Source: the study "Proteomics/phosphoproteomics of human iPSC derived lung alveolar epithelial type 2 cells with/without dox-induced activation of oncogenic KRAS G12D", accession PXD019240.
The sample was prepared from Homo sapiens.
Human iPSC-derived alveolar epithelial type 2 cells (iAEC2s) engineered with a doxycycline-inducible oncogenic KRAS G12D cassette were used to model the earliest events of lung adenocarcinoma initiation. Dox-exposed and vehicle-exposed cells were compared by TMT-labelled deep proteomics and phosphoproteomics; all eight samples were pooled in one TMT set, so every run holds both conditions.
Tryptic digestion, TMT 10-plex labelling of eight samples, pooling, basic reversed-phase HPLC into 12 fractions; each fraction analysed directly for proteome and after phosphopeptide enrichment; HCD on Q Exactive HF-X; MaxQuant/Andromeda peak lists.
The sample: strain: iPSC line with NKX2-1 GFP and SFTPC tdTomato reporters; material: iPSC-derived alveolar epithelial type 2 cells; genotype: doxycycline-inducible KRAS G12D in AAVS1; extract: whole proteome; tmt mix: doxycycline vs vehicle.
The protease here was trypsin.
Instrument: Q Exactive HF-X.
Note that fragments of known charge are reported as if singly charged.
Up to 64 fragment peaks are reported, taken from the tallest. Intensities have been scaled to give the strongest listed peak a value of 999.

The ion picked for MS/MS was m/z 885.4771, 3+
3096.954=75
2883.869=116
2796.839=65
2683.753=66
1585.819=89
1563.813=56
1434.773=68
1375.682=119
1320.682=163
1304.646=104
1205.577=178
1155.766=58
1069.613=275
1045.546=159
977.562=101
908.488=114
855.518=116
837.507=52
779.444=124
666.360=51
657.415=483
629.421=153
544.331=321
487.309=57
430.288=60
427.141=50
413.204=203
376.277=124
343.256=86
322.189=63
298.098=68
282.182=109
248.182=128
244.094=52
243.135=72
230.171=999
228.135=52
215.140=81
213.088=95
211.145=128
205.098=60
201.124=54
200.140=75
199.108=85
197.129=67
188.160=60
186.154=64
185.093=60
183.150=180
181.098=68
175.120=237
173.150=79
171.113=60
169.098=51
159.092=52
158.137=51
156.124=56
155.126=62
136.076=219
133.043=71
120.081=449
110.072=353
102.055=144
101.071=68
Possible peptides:
1. (tmt)-LSNLPTVDPIAVC(cam)HELYNTIR [almost certain]
Chemical formula: C115[13C]4H193N30[15N]O35S; Precursor error: -0.2 ppm; Intensity explained: 59%; Bonds covered: 14 of 20; Protein match: Protein polybromo-1 (PBRM1, Q86U86); Residues: 38-58; Observed mass: 2653.409 Da
What each peak is: 230.171 is whole tag, 657.415 is b4, 110.072 is imm H, 544.331 is b3, 1069.613 is b8, 175.120 is y1, 136.076 is imm Y, 413.204 is int PTVD, 1205.577 is y9, 1045.546 is y8, 629.421 is a4, 102.055 is imm E, 779.444 is y6, 1375.682 is y11, 855.518 is b6, 908.488 is y7, 282.182 is int PIA, 1304.646 is y10, 1585.819 is y13, 343.256 is b1, 133.043 is imm C(cam), 430.288 is b2, 837.507 is b6-H2O, 666.360 is y5, 427.141 is int C(cam)HE